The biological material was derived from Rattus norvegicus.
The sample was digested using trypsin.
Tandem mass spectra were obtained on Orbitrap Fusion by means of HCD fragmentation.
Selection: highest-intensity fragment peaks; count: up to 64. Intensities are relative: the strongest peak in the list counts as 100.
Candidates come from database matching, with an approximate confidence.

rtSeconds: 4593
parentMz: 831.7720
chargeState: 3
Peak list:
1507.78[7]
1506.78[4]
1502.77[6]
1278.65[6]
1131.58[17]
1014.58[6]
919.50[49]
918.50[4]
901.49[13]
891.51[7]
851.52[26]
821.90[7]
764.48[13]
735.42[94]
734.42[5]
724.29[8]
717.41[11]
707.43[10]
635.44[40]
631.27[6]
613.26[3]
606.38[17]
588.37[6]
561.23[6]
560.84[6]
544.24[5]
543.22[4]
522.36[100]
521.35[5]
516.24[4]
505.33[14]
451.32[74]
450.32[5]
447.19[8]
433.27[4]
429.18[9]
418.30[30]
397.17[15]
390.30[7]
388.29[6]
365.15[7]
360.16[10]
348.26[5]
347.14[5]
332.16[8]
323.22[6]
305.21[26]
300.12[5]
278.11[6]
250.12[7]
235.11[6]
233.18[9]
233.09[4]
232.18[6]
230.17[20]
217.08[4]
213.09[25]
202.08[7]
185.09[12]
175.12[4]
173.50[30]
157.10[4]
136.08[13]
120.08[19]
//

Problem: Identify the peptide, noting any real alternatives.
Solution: (tmtpro)-LSTEPSPDFSNYSEIAK(tmtpro) (confidence 99%)

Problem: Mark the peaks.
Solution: F immonium = 120.08, Y immonium = 136.08, int. PS-CO = 157.10, int. PS = 185.09, int. SN = 202.08, int. PD = 213.09, int. SE = 217.08, int. FS = 235.11, int. NY-CO = 250.12, int. NY = 278.11, int. SPD = 300.12, cleaved tag = 305.21, int. SNY-H2O = 347.14, int. PDF = 360.16, int. SNY = 365.15, a1 = 390.30, int. PSPD = 397.17, b1 = 418.30, int. SPDF = 447.19, y1 = 451.32, b2 = 505.33, y2 = 522.36, int. PSPDF = 544.24, int. PDFSN = 561.23, b3-H2O = 588.37, b3 = 606.38, int. PSPDFS = 631.27, y3 = 635.44, a4 = 707.43, b4-H2O = 717.41, int. PDFSNY = 724.29, b4 = 735.42, y4 = 764.48, y5 = 851.52, a6 = 891.51, b6-H2O = 901.49, b6 = 919.50, y6 = 1014.58, b8 = 1131.58, b9 = 1278.65

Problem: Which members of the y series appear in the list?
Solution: y1, y2, y3, y4, y5 and y6.

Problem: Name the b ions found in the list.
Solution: b1, b2, b3, b4, b6, b8 and b9.